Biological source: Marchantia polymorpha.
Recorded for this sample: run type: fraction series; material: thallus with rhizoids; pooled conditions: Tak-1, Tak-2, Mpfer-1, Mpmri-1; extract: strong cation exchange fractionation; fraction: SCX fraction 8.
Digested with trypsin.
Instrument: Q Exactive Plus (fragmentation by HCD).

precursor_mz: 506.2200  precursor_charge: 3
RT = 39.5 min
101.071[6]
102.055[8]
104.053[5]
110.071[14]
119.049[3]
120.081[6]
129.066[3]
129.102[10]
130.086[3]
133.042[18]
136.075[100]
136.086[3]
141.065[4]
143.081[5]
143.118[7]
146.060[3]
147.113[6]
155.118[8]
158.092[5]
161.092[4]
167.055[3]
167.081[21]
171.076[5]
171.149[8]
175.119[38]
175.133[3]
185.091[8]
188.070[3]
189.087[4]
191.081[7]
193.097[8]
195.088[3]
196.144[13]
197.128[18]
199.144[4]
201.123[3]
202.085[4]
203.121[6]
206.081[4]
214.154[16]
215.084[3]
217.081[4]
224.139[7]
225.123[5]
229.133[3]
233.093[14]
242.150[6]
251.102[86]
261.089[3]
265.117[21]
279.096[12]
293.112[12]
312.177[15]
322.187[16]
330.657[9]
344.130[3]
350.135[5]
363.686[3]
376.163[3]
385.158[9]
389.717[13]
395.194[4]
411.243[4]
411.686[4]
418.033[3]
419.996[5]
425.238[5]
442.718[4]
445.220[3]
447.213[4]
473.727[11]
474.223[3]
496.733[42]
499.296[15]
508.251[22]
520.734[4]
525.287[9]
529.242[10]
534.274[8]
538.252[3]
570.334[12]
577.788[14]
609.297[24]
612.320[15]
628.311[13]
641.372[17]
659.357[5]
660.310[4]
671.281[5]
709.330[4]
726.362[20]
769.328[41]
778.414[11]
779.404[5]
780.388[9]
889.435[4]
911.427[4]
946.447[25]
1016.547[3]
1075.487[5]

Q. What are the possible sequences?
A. DYYEGYNSNVHR
Assignment confidence: 99%
Alternative assignments: n/a

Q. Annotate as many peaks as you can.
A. [(175.119, "y1"), (312.177, "y2"), (411.243, "y3"), (525.287, "y4"), (612.320, "y5"), (726.362, "y6"), (363.686, "y6^2"), (889.435, "y7"), (445.220, "y7^2"), (946.447, "y8"), (473.727, "y8^2"), (1075.487, "y9"), (538.252, "y9^2"), (279.096, "b2"), (158.092, "y1-NH3"), (709.330, "y6-NH3"), (529.242, "y9-H2O^2"), (261.089, "b2-H2O"), (251.102, "a2"), (350.135, "int YEG"), (102.055, "Imm-E"), (110.071, "Imm-H"), (136.075, "Imm-Y")]

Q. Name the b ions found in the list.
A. b2.

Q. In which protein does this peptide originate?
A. cysteine desulfurase (Mp_5g23930, A0AAF6BLM7), residues 137 to 148 (other genes whose proteins hold it: 1).

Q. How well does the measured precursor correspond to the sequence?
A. Referenced to the computed m/z of 506.2199, the error is +0.2 ppm.